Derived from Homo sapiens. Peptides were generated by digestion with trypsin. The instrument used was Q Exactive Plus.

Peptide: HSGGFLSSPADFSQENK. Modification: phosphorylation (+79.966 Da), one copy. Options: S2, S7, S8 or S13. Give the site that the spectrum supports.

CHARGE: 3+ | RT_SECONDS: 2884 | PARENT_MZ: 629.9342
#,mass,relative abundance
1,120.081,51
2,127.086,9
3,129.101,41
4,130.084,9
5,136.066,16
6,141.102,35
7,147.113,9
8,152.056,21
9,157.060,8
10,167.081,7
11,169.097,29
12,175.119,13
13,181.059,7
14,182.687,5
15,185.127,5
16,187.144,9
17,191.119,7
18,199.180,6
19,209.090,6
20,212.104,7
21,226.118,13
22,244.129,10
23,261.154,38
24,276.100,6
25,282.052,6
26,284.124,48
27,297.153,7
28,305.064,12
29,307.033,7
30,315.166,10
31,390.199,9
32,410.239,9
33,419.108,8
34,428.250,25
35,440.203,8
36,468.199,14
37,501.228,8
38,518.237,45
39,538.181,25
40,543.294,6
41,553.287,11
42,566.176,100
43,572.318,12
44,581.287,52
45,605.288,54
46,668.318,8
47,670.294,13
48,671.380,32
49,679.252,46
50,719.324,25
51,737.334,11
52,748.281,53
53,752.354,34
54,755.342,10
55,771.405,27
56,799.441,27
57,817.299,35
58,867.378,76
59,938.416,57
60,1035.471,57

The observation of b2 at 305.064, b5 at 566.176 and b6 at 679.252 is consistent with S2 and inconsistent with S7. A fit to b2 at 305.064, b5 at 566.176 and b6 at 679.252 is obtained with S2 and not with S8. The assignment to S2 agrees with b5 at 566.176, y7 at 867.378 and y8 at 938.416, while the assignment to S13 does not. The site is S2, that is, HS[Phospho]GGFLSSPADFSQENK.

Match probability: 99%
What each peak is:
120.081: immonium F
129.101: y1-H2O
130.084: y1-NH3
141.102: int(PA-CO)
147.113: y1
169.097: int(PA)
244.129: y2-NH3
261.154: y2
284.124: int(PAD)
305.064: b2
390.199: y3
419.108: b4
468.199: b5-H3PO4
501.228: y4-NH3
518.237: y9++
538.181: a5
566.176: b5
581.287: b6-H3PO4
605.288: y5
668.318: b7-H3PO4
679.252: b6
748.281: b7-H2O
752.354: y6
755.342: b8-H3PO4
867.378: y7
938.416: y8
1035.471: y9